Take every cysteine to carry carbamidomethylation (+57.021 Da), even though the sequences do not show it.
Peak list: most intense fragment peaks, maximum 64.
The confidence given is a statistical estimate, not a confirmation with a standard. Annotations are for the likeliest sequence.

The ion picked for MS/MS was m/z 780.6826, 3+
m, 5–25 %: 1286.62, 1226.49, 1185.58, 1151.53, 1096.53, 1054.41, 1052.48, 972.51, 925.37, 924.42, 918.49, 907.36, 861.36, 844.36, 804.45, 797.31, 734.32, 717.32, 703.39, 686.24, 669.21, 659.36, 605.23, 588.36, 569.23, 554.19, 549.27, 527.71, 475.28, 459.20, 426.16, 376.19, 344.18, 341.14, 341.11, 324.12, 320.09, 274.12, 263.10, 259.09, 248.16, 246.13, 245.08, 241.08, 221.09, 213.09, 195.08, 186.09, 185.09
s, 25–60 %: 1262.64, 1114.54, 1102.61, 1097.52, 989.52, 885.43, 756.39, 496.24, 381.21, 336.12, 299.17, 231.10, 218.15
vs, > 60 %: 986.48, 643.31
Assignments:
ion	m/z
y2	218.15
y3	381.21
y4	496.24
y5	643.31
y6	756.39
y7	885.43
y8	986.48
y9	1114.54
y10	1185.58
y11	1286.62
b2	221.09
b3	336.12
b5	554.19
b6	669.21
b7	797.31
b8	925.37
b9	1054.41
b9++	527.71
b11	1226.49
y9-H2O	1096.53
y9-NH3	1097.52
b8-H2O	907.36
b10-H2O++	569.23
ET-H2O internal	213.09
ET internal	231.10
FD internal	263.10
GDM[Oxidation] internal	320.09
TEI internal	344.18
IFD internal	376.19
FDY internal	426.16
Best hit: YGDM[Oxidation]ADKQETAQTEIFDYAK (99%)
Molecular formula: C101H150N24O38S
Calculated monoisotopic mass: 2339.0264 Da
Mass error: -0.2 ppm
Explained intensity: 60%
Bond coverage: 16 of 19
Protein match: VWFA domain-containing protein (MEDL_41568, A0A8S3T3Z8)
Residues: 589-608
Species: Mytilus edulis

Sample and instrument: This one is from Mytilus edulis. Experimental condition: material: digestive gland mitochondria; extract: phosphoprotein enrichment; treatment: normoxic control. The proteins underwent trypsin digestion. The spectra were recorded on Q Exactive.